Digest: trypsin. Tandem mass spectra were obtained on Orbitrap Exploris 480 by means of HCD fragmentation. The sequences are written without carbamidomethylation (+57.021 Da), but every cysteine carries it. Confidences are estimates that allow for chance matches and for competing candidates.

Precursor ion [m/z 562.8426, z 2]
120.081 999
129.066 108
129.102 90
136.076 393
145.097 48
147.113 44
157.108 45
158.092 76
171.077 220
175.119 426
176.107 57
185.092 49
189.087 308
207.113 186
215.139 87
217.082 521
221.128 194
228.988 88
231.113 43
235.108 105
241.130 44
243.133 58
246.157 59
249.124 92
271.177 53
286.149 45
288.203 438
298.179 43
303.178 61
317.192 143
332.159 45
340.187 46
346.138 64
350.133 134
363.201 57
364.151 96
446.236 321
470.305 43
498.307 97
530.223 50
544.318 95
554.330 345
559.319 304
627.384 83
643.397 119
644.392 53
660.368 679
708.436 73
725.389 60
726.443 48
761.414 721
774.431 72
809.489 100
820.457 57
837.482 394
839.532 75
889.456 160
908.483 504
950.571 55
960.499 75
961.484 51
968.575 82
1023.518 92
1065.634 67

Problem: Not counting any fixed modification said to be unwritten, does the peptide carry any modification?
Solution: No, nothing to report.

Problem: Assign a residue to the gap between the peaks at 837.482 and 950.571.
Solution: Spacing 113.089 -> leucine or isoleucine (L/I), residue mass 113.084.

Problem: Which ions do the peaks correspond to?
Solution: {"175.119": "y1 +R", "288.203": "y2 +L", "627.384": "y5 +ELP", "726.443": "y6 +V", "839.532": "y7 +L", "968.575": "y8 +E", "286.149": "b2 +RE", "498.307": "b4 +LV", "837.482": "b7 +ELP", "950.571": "b8 +L", "157.108": "y1-H2O", "158.092": "y1-NH3", "271.177": "y2-NH3", "708.436": "y6-H2O", "820.457": "b7-NH3", "470.305": "a4", "809.489": "a7", "554.330": "precursor-NH3^2", "340.187": "int ELP"}

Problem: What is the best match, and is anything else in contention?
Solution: RELVELPLR, good, 90% or RELVEPLLR, speculative, 10%
The order of two neighbouring residues is in doubt.

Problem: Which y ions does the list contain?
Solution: y1, y2, y5, y6, y7 and y8.

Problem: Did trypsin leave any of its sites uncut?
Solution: The enzyme failed to cut after R1, giving a count of 1.